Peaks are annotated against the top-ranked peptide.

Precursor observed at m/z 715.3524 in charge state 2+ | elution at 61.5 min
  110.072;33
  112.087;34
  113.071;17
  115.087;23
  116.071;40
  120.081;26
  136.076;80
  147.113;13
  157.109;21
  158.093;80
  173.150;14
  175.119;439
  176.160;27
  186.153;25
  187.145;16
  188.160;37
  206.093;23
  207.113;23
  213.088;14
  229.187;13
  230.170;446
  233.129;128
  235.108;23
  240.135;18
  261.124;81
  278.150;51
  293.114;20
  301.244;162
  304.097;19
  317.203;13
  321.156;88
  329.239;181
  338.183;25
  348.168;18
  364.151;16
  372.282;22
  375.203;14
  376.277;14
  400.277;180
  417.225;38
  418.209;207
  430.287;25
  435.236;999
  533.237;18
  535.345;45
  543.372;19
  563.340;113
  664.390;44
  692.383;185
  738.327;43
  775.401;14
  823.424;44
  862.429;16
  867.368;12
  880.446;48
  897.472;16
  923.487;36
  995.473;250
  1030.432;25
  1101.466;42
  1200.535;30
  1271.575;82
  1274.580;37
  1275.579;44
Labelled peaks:
175.12 → y1 +R
338.18 → y2 +Y
435.24 → y3 +P
738.33 → y6 +MGD
867.37 → y7 +E
1030.43 → y8 +Y
1101.47 → y9 +A
329.24 → b1 +(tmt)-V
400.28 → b2 +A
563.34 → b3 +Y
692.38 → b4 +E
823.42 → b5 +M
880.45 → b6 +G
995.47 → b7 +D
157.11 → y1-H2O
158.09 → y1-NH3
321.16 → y2-NH3
417.23 → y3-H2O
418.21 → y3-NH3
533.24 → y4-NH3
862.43 → b6-H2O
301.24 → a1
372.28 → a2
535.35 → a3
664.39 → a4
207.11 → int. AY-CO
213.09 → int. DP
233.13 → int. PY-CO
235.11 → int. AY
261.12 → int. PY
293.11 → int. YE
304.10 → int. MGD
364.15 → int. AYE
112.09 → immonium R-NH3
136.08 → immonium Y
230.17 → whole tag
ID: (tmt)-VAYEMGDPYR
Confidence: 99%
Also possible: none close
Elemental formula: C61[13C]4H97N14[15N]O19S; Theoretical neutral mass: 1428.6910 Da; Mass error: -0.6 ppm; Bonds covered: 9 of 9; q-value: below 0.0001; Order not shown by the fragments: none

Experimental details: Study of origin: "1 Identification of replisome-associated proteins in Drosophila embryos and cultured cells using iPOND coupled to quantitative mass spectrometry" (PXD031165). Source species: Drosophila melanogaster. The sample: extract: iPOND streptavidin pull-down of EdU-labelled nascent chromatin; multiplexed conditions: EdU pulse and thymidine chase replicates. For digestion, trypsin was used. Fragmentation mode: HCD.